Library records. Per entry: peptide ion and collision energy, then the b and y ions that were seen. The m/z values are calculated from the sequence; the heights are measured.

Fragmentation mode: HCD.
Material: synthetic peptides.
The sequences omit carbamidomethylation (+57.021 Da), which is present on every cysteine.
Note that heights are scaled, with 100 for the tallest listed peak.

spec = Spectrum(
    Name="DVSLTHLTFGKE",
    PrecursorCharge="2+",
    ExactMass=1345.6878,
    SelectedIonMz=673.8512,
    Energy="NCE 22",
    peak_list=[(148.060, 9, "y1"), (215.103, 31, "b2"), (276.155, 13, "y2"), (302.135, 21, "b3"), (333.177, 28, "y3"), (415.219, 6, "b4"), (416.222, 2, "y7^2"), (434.232, 2, "b8^2"), (466.745, 4, "y8^2"), (480.245, 20, "y4"), (516.266, 10, "b5"), (523.287, 12, "y9^2"), (566.803, 100, "y10^2"), (581.293, 22, "y5"), (600.325, 43, "b11^2"), (616.338, 34, "y11^2"), (653.325, 10, "b6"), (694.377, 11, "y6"), (766.409, 14, "b7"), (831.436, 15, "y7"), (867.457, 17, "b8"), (932.484, 19, "y8"), (1014.525, 12, "b9"), (1045.568, 5, "y9"), (1071.547, 13, "b10"), (1132.600, 18, "y10"), (1199.642, 3, "b11")]
)

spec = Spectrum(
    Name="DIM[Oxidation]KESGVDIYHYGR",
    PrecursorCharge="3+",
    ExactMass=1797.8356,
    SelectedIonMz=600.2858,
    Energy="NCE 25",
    peak_list=[(175.119, 57, "y1"), (229.118, 70, "b2"), (348.167, 37, "y5^2"), (376.154, 34, "b3"), (395.204, 44, "y3"), (404.709, 65, "y6^2"), (496.224, 26, "b9^2"), (532.263, 91, "y4"), (583.783, 42, "y10^2"), (648.304, 61, "y11^2"), (695.326, 89, "y5"), (712.352, 100, "y12^2"), (785.870, 55, "y13^2"), (876.413, 34, "b8"), (991.440, 47, "b9")]
)

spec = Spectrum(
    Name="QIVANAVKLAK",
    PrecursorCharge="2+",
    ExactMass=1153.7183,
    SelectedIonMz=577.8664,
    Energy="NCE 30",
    peak_list=[(147.113, 24, "y1"), (218.150, 23, "y2"), (242.150, 51, "b2"), (331.234, 18, "y3"), (341.218, 14, "b3"), (372.242, 8, "y7^2"), (407.761, 23, "y8^2"), (412.255, 2, "b4"), (457.295, 30, "y9^2"), (459.329, 21, "y4"), (469.295, 1, "b9^2"), (504.814, 5, "b10^2"), (513.837, 7, "y10^2"), (558.397, 14, "y5"), (629.434, 21, "y6"), (743.477, 40, "y7"), (814.515, 71, "y8"), (913.583, 100, "y9"), (937.583, 2, "b9"), (1008.620, 3, "b10"), (1026.667, 3, "y10")]
)

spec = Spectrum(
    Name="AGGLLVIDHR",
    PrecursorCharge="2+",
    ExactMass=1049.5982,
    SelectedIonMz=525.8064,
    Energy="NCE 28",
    peak_list=[(129.066, 3, "b2"), (175.119, 10, "y1"), (186.087, 21, "b3"), (299.171, 66, "b4"), (312.178, 86, "y2"), (320.182, 5, "y5^2"), (376.724, 26, "y6^2"), (412.255, 45, "b5"), (427.205, 26, "y3"), (433.266, 11, "y7^2"), (461.777, 25, "y8^2"), (490.288, 22, "y9^2"), (511.324, 21, "b6"), (540.289, 81, "y4"), (624.408, 3, "b7"), (639.357, 100, "y5"), (739.435, 2, "b8"), (752.441, 68, "y6"), (865.525, 2, "y7"), (876.494, 2, "b9"), (922.547, 3, "y8"), (979.568, 1, "y9")]
)

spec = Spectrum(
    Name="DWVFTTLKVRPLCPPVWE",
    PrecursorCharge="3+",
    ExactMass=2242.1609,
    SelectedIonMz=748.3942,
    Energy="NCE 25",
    peak_list=[(148.060, 27, "y1"), (302.114, 28, "b2"), (334.140, 65, "y2"), (401.182, 18, "b3"), (433.208, 1, "y3"), (530.261, 1, "y4"), (548.250, 5, "b4"), (623.851, 1, "b10^2"), (627.314, 9, "y5"), (649.298, 3, "b5"), (728.919, 1, "b12^2"), (747.419, 1, "y12^2"), (750.346, 2, "b6"), (787.344, 1, "y6"), (808.935, 30, "b13^2"), (848.466, 2, "y14^2"), (857.461, 4, "b14^2"), (863.430, 2, "b7"), (905.987, 6, "b15^2"), (922.000, 5, "y15^2"), (955.521, 100, "b16^2"), (971.535, 5, "y16^2"), (991.525, 1, "b8"), (1048.561, 17, "b17^2"), (1090.593, 2, "b9"), (1246.694, 2, "b10"), (1252.651, 1, "y10"), (1456.831, 1, "b12")]
)